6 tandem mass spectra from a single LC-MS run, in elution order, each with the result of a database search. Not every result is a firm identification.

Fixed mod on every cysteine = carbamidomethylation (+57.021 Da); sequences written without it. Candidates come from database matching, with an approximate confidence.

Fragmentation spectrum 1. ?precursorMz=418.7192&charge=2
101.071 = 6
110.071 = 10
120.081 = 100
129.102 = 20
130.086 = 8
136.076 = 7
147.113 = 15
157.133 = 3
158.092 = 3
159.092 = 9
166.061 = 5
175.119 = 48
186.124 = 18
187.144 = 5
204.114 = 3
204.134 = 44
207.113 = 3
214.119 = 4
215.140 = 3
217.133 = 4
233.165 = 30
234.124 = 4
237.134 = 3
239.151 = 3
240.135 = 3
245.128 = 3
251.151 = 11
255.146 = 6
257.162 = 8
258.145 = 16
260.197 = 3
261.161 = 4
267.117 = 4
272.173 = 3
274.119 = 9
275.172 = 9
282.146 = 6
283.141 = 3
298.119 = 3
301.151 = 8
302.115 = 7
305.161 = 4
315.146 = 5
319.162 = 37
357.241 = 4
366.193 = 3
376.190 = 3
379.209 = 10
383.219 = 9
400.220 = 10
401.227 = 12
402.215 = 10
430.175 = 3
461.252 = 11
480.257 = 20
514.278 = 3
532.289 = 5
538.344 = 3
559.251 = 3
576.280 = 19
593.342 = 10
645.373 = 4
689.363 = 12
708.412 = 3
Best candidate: unidentified

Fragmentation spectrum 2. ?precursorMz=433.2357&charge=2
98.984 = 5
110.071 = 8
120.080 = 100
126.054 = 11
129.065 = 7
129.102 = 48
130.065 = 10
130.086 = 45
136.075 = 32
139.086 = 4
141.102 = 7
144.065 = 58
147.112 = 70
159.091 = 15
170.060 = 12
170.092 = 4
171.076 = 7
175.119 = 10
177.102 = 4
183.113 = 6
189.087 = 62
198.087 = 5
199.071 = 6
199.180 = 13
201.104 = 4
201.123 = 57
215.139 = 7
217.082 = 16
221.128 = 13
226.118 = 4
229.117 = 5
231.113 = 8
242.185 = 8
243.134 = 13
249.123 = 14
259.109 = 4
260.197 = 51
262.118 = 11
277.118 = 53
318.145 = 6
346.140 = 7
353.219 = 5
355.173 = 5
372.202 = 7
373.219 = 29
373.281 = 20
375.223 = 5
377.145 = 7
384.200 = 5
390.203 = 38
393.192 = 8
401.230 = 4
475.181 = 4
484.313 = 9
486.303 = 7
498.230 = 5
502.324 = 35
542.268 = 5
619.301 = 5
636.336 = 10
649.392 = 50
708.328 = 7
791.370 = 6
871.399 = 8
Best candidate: DTFELIK (confidence 85%); else something unlisted (confidence 15%)
Modified residues: none | Mass error: -2.8 ppm | Cleavages seen: 5 of 6
Assignments: 120.080 = imm(F), 129.102 = y1-H2O, 130.086 = y1-NH3, 147.112 = y1, 189.087 = a2, 199.071 = b2-H2O, 215.139 = int(EL-CO), 217.082 = b2, 221.128 = int(TF-CO), 231.113 = int(TF-H2O), 242.185 = y2-H2O, 243.134 = int(EL), 249.123 = int(TF), 259.109 = int(FE-H2O), 260.197 = y2, 277.118 = int(FE), 346.140 = b3-H2O, 373.281 = y3, 390.203 = int(FEL), 475.181 = b4-H2O, 484.313 = y4-H2O, 502.324 = y4, 649.392 = y5

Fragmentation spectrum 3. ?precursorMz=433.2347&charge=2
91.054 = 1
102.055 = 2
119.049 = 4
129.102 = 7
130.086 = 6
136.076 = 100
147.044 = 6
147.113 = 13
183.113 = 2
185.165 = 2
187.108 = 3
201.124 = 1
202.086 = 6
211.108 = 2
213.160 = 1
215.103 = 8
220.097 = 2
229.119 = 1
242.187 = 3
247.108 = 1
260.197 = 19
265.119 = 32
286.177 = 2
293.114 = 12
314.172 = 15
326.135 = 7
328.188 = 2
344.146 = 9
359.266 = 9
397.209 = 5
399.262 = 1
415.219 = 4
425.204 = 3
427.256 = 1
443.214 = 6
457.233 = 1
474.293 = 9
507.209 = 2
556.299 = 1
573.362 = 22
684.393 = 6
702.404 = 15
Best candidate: EYVVVEK (confidence 15%); else YEVVVEK (confidence 10%); else something unlisted (confidence 75%)
Assignments, assuming the first: 102.055 = a1, 129.102 = y1-H2O, 130.086 = y1-NH3, 136.076 = imm(Y), 147.113 = y1, 201.124 = int(VE-CO), 211.108 = int(VE-H2O), 229.119 = int(VE), 265.119 = a2, 293.114 = b2, 328.188 = int(VVE), 427.256 = int(VVVE), 474.293 = y4, 573.362 = y5

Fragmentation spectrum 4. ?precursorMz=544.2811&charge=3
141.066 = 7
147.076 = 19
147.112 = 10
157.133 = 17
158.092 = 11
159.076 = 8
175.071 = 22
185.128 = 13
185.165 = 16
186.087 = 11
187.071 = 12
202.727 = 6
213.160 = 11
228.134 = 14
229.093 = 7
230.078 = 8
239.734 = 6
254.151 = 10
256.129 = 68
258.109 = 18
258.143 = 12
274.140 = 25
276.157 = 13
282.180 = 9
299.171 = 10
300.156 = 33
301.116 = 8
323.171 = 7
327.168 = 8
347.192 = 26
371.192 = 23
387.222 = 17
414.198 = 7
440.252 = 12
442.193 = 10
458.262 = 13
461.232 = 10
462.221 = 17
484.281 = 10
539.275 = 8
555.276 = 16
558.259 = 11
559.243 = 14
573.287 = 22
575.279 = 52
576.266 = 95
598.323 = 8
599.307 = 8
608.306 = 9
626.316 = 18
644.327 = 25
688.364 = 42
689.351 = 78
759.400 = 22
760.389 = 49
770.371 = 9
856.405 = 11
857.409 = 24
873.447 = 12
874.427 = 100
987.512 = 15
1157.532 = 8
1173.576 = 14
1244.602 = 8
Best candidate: unknown

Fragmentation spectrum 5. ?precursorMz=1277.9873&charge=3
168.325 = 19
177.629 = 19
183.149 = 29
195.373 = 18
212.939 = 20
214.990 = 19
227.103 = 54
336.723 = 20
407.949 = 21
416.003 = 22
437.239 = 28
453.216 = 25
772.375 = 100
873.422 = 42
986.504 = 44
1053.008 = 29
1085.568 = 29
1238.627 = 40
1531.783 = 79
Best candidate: ISFFAQSLSTPIPEPLPVDNM(ox)PTFTVLTPHYAER (confidence 60%); else something unlisted (confidence 40%)
Assignments: 227.103 = int(PE), 437.239 = int(PIPE), 453.216 = int(SFFA), 772.375 = y6, 873.422 = y7, 986.504 = y8, 1085.568 = y9, 1531.783 = y13

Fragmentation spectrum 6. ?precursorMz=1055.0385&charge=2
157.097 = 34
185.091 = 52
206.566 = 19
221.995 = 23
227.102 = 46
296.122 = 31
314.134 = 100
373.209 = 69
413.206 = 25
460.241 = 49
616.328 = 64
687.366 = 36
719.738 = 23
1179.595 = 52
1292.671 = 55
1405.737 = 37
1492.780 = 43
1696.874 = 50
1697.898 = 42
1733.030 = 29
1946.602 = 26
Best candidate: SPEVGFSILSELYAGVSPEK (confidence 99%)
Modified residues: none | Mass error: -2.5 ppm | Cleavages seen: 11 of 19 | Taxon: Saccharomyces cerevisiae
Assignments: 157.097 = a2, 185.091 = b2, 227.102 = int(PE), 296.122 = b3-H2O, 314.134 = b3, 373.209 = y3, 413.206 = b4, 460.241 = y4, 616.328 = y6, 687.366 = y7, 1179.595 = y11, 1292.671 = y12, 1405.737 = y13, 1492.780 = y14, 1696.874 = y16

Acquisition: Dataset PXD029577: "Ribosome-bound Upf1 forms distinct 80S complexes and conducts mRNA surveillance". Organism(s): Saccharomyces cerevisiae. Conditions of this sample: method: Orbitrap Fusion Lumos, C-terminal FLAG tag dataset. Cleaved with trypsin.